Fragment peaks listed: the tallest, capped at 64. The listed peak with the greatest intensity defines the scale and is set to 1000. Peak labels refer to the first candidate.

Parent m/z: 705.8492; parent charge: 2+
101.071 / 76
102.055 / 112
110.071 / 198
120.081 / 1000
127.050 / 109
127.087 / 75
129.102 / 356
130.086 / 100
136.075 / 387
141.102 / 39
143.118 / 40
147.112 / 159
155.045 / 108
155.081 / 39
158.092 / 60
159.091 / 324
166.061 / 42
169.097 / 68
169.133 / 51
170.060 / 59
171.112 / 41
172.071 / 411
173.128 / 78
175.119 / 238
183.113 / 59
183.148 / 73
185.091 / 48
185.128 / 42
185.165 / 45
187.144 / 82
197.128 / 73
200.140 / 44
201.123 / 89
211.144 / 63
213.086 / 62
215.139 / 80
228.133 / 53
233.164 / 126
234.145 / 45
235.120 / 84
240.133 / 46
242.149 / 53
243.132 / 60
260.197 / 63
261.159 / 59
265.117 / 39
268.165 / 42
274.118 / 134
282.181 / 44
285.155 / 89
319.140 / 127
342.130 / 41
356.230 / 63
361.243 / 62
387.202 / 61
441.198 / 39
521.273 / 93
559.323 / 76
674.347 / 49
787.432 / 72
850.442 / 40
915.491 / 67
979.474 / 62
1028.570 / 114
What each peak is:
m/z 120.081: immonium F
m/z 172.071: b2+
m/z 129.102: y1-H2O+
m/z 147.112: y1+
m/z 319.140: b3+
m/z 102.055: immonium E
m/z 155.045: b2-NH3+
m/z 130.086: y1-NH3+
m/z 521.273: y4+
m/z 260.197: y2+
m/z 979.474: y8+
m/z 361.243: y3+
Sequence: GNFLEETVC(+57.02)TLK
Match probability: 99%
Mods: carbamidomethylation on C9
Chemical formula: C61H99N15O21S
Intensity explained: 39%
Precursor neutral mass: 1409.684 Da
Residues whose order the peaks leave open: G1-N2, E5-V8
Looks chimeric with: GGIGVIQIDEAALR, charge 2, m/z 706.40; its peaks: y1+ 175.119, b3+ 228.133, b4+ 285.155, y5+ 559.323, y6+ 674.347, y7+ 787.432, y8+ 915.491, y9+ 1028.570

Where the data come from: The sample was digested using trypsin. Fragment ions were generated by HCD.